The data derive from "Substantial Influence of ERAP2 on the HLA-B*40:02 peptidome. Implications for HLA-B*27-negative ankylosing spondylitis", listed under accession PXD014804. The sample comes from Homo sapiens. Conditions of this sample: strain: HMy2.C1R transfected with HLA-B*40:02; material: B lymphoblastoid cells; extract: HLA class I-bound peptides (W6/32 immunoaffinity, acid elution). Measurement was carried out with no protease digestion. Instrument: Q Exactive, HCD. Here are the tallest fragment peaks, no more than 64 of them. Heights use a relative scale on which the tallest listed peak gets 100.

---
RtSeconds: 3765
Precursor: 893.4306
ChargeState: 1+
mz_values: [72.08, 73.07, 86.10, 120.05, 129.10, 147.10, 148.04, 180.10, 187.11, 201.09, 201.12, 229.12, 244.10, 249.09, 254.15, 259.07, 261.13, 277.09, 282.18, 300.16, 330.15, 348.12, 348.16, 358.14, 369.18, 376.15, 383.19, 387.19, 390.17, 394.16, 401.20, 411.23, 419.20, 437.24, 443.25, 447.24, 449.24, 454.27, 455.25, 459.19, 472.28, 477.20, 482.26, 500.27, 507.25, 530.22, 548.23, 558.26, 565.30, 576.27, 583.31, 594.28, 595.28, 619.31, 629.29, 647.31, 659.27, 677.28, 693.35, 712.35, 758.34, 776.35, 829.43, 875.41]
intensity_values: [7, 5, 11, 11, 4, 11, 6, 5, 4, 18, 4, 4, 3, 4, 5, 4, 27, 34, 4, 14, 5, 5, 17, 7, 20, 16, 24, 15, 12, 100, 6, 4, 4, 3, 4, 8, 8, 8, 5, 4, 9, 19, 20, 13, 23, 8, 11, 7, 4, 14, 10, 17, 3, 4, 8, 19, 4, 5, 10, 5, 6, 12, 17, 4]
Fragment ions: 394.16 [y3+]; 507.25 [y4+]; 594.28 [y5+]; 693.35 [y6+]; 201.09 [b2+]; 300.16 [b3+]; 387.19 [b4+]; 500.27 [b5+]; 647.31 [b6+]; 776.35 [b7+]; 229.12 [y2-H2O+]; 376.15 [y3-H2O+]; 443.25 [y4-CH4SO+]; 576.27 [y5-H2O+]; 369.18 [b4-H2O+]; 482.26 [b5-H2O+]; 583.31 [b6-CH4SO+]; 629.29 [b6-H2O+]; 712.35 [b7-CH4SO+]; 758.34 [b7-H2O+]; 472.28 [a5+]; 619.31 [a6+]; 829.43 [prec-CH4SO+]; 875.41 [prec-H2O+]; 187.11 [int. VS]; 201.12 [int. SL]; 249.09 [int. M[Oxidation]E-CO]; 259.07 [int. M[Oxidation]E-H2O]; 261.13 [int. LM[Oxidation]]; 277.09 [int. M[Oxidation]E]; 330.15 [int. SLM[Oxidation]-H2O]; 348.16 [int. SLM[Oxidation]]; 390.17 [int. LM[Oxidation]E]; 477.20 [int. SLM[Oxidation]E]; 72.08 [V immonium]; 86.10 [L/I immonium]
ID: AEVSLM[Oxidation]EV
How sure: 0.99
Precursor mass error: +2.4 ppm
Protein: FACT complex subunit SSRP1 (SSRP1, Q08945)
Residues: 156-163
Residues whose order the peaks leave open: A1-E2